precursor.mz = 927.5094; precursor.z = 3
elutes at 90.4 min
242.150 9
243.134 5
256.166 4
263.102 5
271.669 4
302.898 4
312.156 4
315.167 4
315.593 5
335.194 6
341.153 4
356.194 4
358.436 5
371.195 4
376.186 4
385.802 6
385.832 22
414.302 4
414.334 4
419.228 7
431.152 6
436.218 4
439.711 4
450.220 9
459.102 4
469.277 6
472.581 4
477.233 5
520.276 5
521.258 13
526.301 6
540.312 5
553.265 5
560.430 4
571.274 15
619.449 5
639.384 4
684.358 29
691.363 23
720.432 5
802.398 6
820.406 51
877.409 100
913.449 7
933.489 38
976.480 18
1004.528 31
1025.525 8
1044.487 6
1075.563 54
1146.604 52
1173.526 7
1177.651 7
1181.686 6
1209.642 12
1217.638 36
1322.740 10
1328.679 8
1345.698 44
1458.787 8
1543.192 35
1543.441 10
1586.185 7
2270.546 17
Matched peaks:
int. IQ 242.15
int. IE 243.13
b3 256.17
y3 335.19
int. EK(ac)A 371.20
y4 450.22
y5 521.26
b6-H2O 553.27
b6 571.27
b7 684.36
y6 691.36
y7-H2O 802.40
y7 820.41
y8 933.49
y9 1004.53
b12 1025.53
y10 1075.56
y11 1146.60
b14 1209.64
y12 1217.64
b15 1322.74
y13-NH3 1328.68
y13 1345.70
y14 1458.79
Proposed sequence: AAIEEGIVAGGGLALIQAAAALEK(ac)ADTSK, 90%
Formula: C121H206N32O42 | Calculated mass: 2779.4967 Da | Precursor error: +3.5 ppm | Intensity explained: 56% | Bonds covered: 17 of 28 | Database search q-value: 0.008 | Order taken from the database: A1-I3, E4-G6, V8-G12, L13-A14, T27-K29

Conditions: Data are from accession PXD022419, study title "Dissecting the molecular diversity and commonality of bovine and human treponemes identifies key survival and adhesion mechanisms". The sample: organism: Treponema phagedenis; material: cell pellet. The peptides result from digestion with trypsin. What were the spectra measured on? Q Exactive.